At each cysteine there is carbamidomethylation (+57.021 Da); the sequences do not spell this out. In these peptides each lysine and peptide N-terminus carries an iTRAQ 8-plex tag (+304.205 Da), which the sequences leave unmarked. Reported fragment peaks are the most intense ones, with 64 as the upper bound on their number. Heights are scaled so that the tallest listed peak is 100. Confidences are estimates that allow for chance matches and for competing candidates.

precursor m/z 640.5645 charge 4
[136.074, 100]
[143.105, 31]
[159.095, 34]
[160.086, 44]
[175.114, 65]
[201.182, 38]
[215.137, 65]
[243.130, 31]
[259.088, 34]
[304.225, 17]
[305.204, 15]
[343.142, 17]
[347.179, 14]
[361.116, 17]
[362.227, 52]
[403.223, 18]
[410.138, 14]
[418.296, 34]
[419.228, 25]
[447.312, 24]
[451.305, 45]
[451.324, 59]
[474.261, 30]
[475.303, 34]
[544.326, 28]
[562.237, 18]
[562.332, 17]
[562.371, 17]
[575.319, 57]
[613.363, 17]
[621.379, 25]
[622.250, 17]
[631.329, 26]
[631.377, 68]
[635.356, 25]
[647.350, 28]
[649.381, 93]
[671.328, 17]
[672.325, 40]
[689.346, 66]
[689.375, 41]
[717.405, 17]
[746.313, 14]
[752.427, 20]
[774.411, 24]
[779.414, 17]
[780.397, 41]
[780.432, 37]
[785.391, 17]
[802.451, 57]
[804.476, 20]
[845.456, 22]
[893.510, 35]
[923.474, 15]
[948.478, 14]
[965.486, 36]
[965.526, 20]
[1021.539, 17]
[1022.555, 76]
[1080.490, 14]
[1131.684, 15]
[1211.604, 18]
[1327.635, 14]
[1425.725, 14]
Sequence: GLSSMIEIVNMDYINTAVER
Reliability: near certain
Lower-ranked matches: -
Modified residues: only the fixed ones; Calculated monoisotopic mass: 2558.3027 Da; Error: -28.8 ppm; Intensity explained: 59%; Bonds covered: 16 of 19; Residues the ladder does not order: I8-N10, V18-E19
Ion assignments:
136.074: Y immonium
175.114: y1
215.137: int(IE-CO)
243.130: int(IE)
305.204: intact tag
361.116: int(NMD)
362.227: b1
403.223: y3
410.138: int(MDY)
447.312: a2
474.261: y4
475.303: b2
544.326: b3-H2O
562.332: b3
575.319: y5
621.379: a4
631.377: b4-H2O
649.381: b4
671.328: y6-H2O
672.325: y6-NH3
689.346: y6
752.427: a5
780.432: b5
785.391: y7-NH3
802.451: y7
893.510: b6
948.478: y8-NH3
965.486: y8
1022.555: b7
1080.490: y9
1211.604: y10

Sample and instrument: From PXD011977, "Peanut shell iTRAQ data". Material from Arachis hypogaea was analysed. Recorded for this sample: run type: fraction series; material: shell; extract: high-pH reversed-phase peptide fraction; itraq channels: mixed treatment conditions. Proteins were proteolysed with trypsin. The spectra were recorded on TripleTOF 5600.